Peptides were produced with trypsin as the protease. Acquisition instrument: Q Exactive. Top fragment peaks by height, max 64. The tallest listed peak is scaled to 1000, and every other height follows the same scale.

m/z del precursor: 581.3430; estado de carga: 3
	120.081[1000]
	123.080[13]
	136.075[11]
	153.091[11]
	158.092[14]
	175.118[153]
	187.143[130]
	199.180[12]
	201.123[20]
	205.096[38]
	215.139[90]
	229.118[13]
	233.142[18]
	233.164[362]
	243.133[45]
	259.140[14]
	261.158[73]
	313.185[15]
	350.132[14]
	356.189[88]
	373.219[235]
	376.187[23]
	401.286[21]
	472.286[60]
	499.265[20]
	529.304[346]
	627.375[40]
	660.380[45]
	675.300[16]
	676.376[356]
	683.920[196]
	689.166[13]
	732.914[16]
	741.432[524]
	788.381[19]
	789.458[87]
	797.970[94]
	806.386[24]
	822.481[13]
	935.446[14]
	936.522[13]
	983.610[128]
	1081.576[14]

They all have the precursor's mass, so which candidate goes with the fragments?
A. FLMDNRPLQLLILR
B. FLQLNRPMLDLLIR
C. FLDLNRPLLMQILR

Option: C; peptide: FLDLNRPLLMQILR. b and y ions that find a matching peak: 5 for A, 5 for B and 10 for C.

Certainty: 0.99
Identified fragments: immonium F = 120.08, y12^2 = 741.43, a2 = 233.16, y11^2 = 683.92, y1 = 175.12, y8 = 983.61, y13^2 = 797.97, y13-NH3^2 = 789.46, b2 = 261.16, y5 = 660.38, y10^2 = 627.38, b3 = 376.19, y3 = 401.29, internal LD-CO = 201.12, y12-NH3^2 = 732.91, y1-NH3 = 158.09, internal LD = 229.12